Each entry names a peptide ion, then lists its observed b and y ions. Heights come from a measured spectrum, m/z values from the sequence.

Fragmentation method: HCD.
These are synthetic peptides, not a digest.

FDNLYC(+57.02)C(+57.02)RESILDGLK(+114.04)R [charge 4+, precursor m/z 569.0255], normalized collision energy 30
175.119 ... 12 (y1)
209.132 ... 1 (y2(2+))
263.103 ... 32 (b2)
265.674 ... 10 (y3(2+))
294.185 ... 8 (y4(2+))
351.698 ... 6 (y5(2+))
377.146 ... 31 (b3)
408.240 ... 7 (y6(2+))
417.257 ... 32 (y2)
490.230 ... 12 (b4)
530.341 ... 16 (y3)
540.936 ... 1 (y12(3+))
587.362 ... 59 (y4)
595.291 ... 5 (y13(3+))
629.753 ... 4 (b9(2+))
632.985 ... 2 (y14(3+))
650.870 ... 3 (y10(2+))
653.293 ... 4 (b5)
673.269 ... 17 (b10(2+))
702.389 ... 100 (y5)
729.811 ... 3 (b11(2+))
730.886 ... 12 (y11(2+))
810.901 ... 36 (y12(2+))
815.473 ... 29 (y6)
872.377 ... 2 (b14(2+))
892.433 ... 48 (y13(2+))
928.557 ... 2 (y7)
948.975 ... 12 (y14(2+))
1345.530 ... 4 (b10)

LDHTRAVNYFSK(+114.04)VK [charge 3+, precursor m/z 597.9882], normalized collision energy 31
147.113 ... 21 (y1)
229.118 ... 16 (b2)
246.181 ... 15 (y2)
312.167 ... 17 (b5(2+))
347.685 ... 26 (b6(2+))
361.713 ... 7 (y5(2+))
366.177 ... 18 (b3)
397.219 ... 26 (b7(2+))
443.245 ... 3 (y6(2+))
454.241 ... 74 (b8(2+))
467.225 ... 2 (b4)
488.319 ... 16 (y3)
500.267 ... 2 (y7(2+))
535.773 ... 38 (b9(2+))
575.351 ... 100 (y4)
609.307 ... 8 (b10(2+))
623.326 ... 4 (b5)
652.823 ... 4 (b11(2+))
663.370 ... 15 (y10(2+))
694.363 ... 11 (b6)
713.894 ... 78 (y11(2+))
722.420 ... 75 (y5)
782.423 ... 72 (y12(2+))
793.432 ... 14 (b7)
823.426 ... 4 (b13(2+))
839.937 ... 52 (y13(2+))
885.483 ... 28 (y6)
907.474 ... 34 (b8)
999.526 ... 25 (y7)
1070.538 ... 16 (b9)
1217.606 ... 3 (b10)

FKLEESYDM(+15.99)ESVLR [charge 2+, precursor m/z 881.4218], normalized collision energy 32
175.119 ... 32 (y1)
276.171 ... 100 (b2)
288.203 ... 14 (y2)
387.271 ... 8 (y3)
389.255 ... 62 (b3)
474.303 ... 26 (y4)
518.297 ... 15 (b4)
603.346 ... 12 (y5)
647.340 ... 10 (b5)
734.372 ... 5 (b6)
750.381 ... 29 (y6)
807.888 ... 33 (y13(2+))
865.408 ... 22 (y7)
897.435 ... 2 (b7)
1012.462 ... 5 (b8)
1028.472 ... 25 (y8)
1115.504 ... 51 (y9)
1244.546 ... 44 (y10)
1288.540 ... 2 (b10)
1373.589 ... 51 (y11)
1486.673 ... 61 (y12)

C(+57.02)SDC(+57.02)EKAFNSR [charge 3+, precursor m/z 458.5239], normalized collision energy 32
175.119 ... 13 (y1)
248.070 ... 10 (b2)
262.151 ... 13 (y2)
361.701 ... 12 (y6(2+))
363.097 ... 17 (b3)
376.194 ... 47 (y3)
426.222 ... 6 (y7(2+))
506.237 ... 60 (y8(2+))
523.128 ... 4 (b4)
523.262 ... 68 (y4)
563.751 ... 47 (y9(2+))
594.299 ... 100 (y5)
607.267 ... 81 (y10(2+))
652.170 ... 3 (b5)
722.394 ... 34 (y6)
851.437 ... 14 (y7)
1011.468 ... 5 (y8)

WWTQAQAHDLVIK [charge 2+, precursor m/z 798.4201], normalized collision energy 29
147.113 ... 47 (y1)
260.197 ... 52 (y2)
359.265 ... 9 (y3)
373.166 ... 58 (b2)
472.349 ... 22 (y4)
474.214 ... 18 (b3)
561.817 ... 5 (y10(2+))
587.376 ... 9 (y5)
602.272 ... 6 (b4)
612.341 ... 34 (y11(2+))
619.291 ... 8 (b10(2+))
668.825 ... 10 (b11(2+))
705.380 ... 27 (y12(2+))
724.435 ... 18 (y6)
795.472 ... 29 (y7)
923.531 ... 30 (y8)
994.568 ... 51 (y9)
1122.627 ... 29 (y10)
1223.674 ... 100 (y11)
1336.643 ... 8 (b11)
1449.727 ... 19 (b12)

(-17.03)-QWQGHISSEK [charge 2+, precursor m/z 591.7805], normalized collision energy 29
147.113 ... 100 (y1)
276.155 ... 14 (y2)
298.119 ... 24 (b2)
350.685 ... 9 (y6(2+))
363.187 ... 33 (y3)
379.196 ... 12 (y7(2+))
426.177 ... 29 (b3)
443.225 ... 28 (y8(2+))
450.219 ... 91 (y4)
483.199 ... 10 (b4)
563.304 ... 53 (y5)
620.258 ... 64 (b5)
700.362 ... 30 (y6)
733.342 ... 35 (b6)
757.384 ... 86 (y7)
820.374 ... 22 (b7)
885.442 ... 16 (y8)
907.406 ... 13 (b8)
1036.448 ... 29 (b9)

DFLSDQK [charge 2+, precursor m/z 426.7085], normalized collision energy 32
147.113 ... 15 (y1)
263.103 ... 48 (b2)
275.171 ... 52 (y2)
376.187 ... 2 (b3)
390.198 ... 22 (y3)
477.230 ... 89 (y4)
590.314 ... 100 (y5)

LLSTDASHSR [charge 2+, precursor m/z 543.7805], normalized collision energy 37
175.119 ... 10 (y1)
227.175 ... 19 (b2)
262.151 ... 6 (y2)
279.143 ... 5 (y5(2+))
314.207 ... 3 (b3)
336.657 ... 3 (y6(2+))
387.180 ... 5 (y7(2+))
399.210 ... 6 (y3)
430.696 ... 8 (y8(2+))
486.242 ... 12 (y4)
487.239 ... 5 (y9(2+))
557.279 ... 41 (y5)
672.306 ... 26 (y6)
773.354 ... 22 (y7)
860.386 ... 100 (y8)
973.470 ... 10 (y9)

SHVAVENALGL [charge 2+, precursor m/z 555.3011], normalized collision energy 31
132.102 ... 18 (y1)
189.123 ... 40 (y2)
225.098 ... 14 (b2)
302.207 ... 6 (y3)
312.161 ... 4 (b6(2+))
324.167 ... 15 (b3)
369.182 ... 11 (b7(2+))
395.204 ... 18 (b4)
404.701 ... 11 (b8(2+))
494.272 ... 20 (b5)
623.315 ... 20 (b6)
737.358 ... 53 (b7)
808.395 ... 100 (b8)
921.479 ... 18 (b9)
978.500 ... 9 (b10)

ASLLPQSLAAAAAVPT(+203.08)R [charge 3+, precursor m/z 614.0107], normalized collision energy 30
159.076 ... 2 (b2)
175.119 ... 7 (y1)
272.160 ... 50 (b3)
288.653 ... 5 (y3(2+))
385.245 ... 22 (b4)
576.299 ... 100 (y3)
610.356 ... 2 (b6)
675.367 ... 18 (y4)
697.388 ... 2 (b7)
746.404 ... 22 (y5)
810.472 ... 4 (b8)
817.441 ... 16 (y6)
881.509 ... 8 (b9)
888.479 ... 7 (y7)
952.546 ... 7 (b10)
959.516 ... 6 (y8)
1023.583 ... 7 (b11)
1030.553 ... 5 (y9)
1094.620 ... 4 (b12)
1165.658 ... 3 (b13)
1230.669 ... 4 (y11)

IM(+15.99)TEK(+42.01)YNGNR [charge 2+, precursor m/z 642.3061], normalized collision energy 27
175.119 ... 4 (y1)
261.127 ... 38 (b2)
289.162 ... 3 (y2)
346.183 ... 11 (y3)
362.174 ... 9 (b3)
397.201 ... 2 (y6(2+))
460.226 ... 19 (y4)
491.217 ... 5 (b4)
512.246 ... 7 (y8(2+))
585.764 ... 23 (y9(2+))
623.290 ... 33 (y5)
661.323 ... 6 (b5)
793.395 ... 26 (y6)
824.386 ... 1 (b6)
922.438 ... 20 (y7)
938.429 ... 2 (b7)
1023.485 ... 100 (y8)
1170.521 ... 5 (y9)

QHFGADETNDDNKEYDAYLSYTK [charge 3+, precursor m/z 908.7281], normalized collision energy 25
147.113 ... 6 (y1)
248.160 ... 14 (y2)
266.125 ... 40 (b2)
411.224 ... 7 (y3)
413.193 ... 18 (b3)
470.215 ... 2 (b4)
498.256 ... 13 (y4)
541.252 ... 2 (b5)
611.340 ... 9 (y5)
656.279 ... 3 (b6)
690.838 ... 9 (y11(2+))
736.805 ... 3 (b13(2+))
747.859 ... 30 (y12(2+))
774.403 ... 8 (y6)
785.321 ... 3 (b7)
801.327 ... 4 (b14(2+))
805.373 ... 9 (y13(2+))
845.440 ... 18 (y7)
862.886 ... 3 (y14(2+))
882.858 ... 3 (b15(2+))
886.369 ... 2 (b8)
919.908 ... 3 (y15(2+))
940.372 ... 3 (b16(2+))
960.467 ... 12 (y8)
970.431 ... 10 (y16(2+))
1034.953 ... 18 (y17(2+))
1057.422 ... 3 (b18(2+))
1092.466 ... 21 (y18(2+))
1113.964 ... 3 (b19(2+))
1115.439 ... 2 (b10)
1123.531 ... 24 (y9)
1127.985 ... 11 (y19(2+))
1156.495 ... 53 (y20(2+))
1157.480 ... 37 (b20(2+))
1230.030 ... 100 (y21(2+))
1252.573 ... 23 (y10)
1380.668 ... 3 (y11)

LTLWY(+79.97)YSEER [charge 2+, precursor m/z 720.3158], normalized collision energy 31
175.119 ... 10 (y1)
215.139 ... 23 (b2)
304.162 ... 15 (y2)
328.223 ... 2 (b3)
433.204 ... 6 (y3)
514.302 ... 4 (b4)
520.236 ... 16 (y4)
556.708 ... 52 (y7(2+))
613.250 ... 24 (y8(2+))
663.774 ... 1 (y9(2+))
683.299 ... 44 (y5)
757.332 ... 2 (b5)
926.329 ... 100 (y6)
1112.408 ... 94 (y7)
1225.493 ... 33 (y8)
1326.540 ... 7 (y9)